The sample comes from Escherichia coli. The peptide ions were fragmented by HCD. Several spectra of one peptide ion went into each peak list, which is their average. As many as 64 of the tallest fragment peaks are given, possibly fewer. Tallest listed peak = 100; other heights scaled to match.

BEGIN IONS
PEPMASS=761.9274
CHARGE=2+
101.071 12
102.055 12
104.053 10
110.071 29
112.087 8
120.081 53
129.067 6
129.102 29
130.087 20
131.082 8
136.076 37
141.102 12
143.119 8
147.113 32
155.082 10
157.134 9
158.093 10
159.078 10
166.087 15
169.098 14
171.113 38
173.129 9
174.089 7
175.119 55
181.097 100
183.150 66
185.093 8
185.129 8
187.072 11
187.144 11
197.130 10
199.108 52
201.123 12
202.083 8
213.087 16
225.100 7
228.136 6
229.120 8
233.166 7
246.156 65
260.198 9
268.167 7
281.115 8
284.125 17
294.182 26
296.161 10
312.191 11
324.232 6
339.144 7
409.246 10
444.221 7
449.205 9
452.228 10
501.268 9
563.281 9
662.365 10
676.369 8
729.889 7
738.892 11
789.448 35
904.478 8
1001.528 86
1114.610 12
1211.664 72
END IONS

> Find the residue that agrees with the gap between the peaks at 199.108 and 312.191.
Peak-to-peak difference 113.083; matches leucine or isoleucine (L/I), residue mass 113.084.

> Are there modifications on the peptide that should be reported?
None to report.

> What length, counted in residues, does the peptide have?
14 residues in total.

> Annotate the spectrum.
mz,ion
175.119,y_1+
246.156,y_2+
563.281,y_5+
676.369,y_6+
789.448,y_7+
904.478,y_8+
1001.528,y_9+
501.268,y_9++
1114.610,y_10+
1211.664,y_11+
199.108,b_2+
312.191,b_3+
409.246,b_4+
158.093,y_1-NH3+
444.221,y_4-H2O+
181.097,b_2-H2O+
294.182,b_3-H2O+
171.113,a_2+
159.078,DA-CO internal
185.093,PD-CO internal
187.072,DA internal
201.123,DL-CO internal
213.087,PD internal
229.120,DL internal
324.232,LPI internal
112.087,R-NH3 immonium

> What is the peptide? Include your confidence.
PTLPIPDLLTTDAR
Estimated probability: 99%
Could also be: none

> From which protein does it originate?
Multicopper oxidase CueO (cueO, P36649), residues 32 to 45.

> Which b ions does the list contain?
b2, b3 and b4.

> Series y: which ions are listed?
y1, y2, y5, y6, y7, y8, y9, y10 and y11.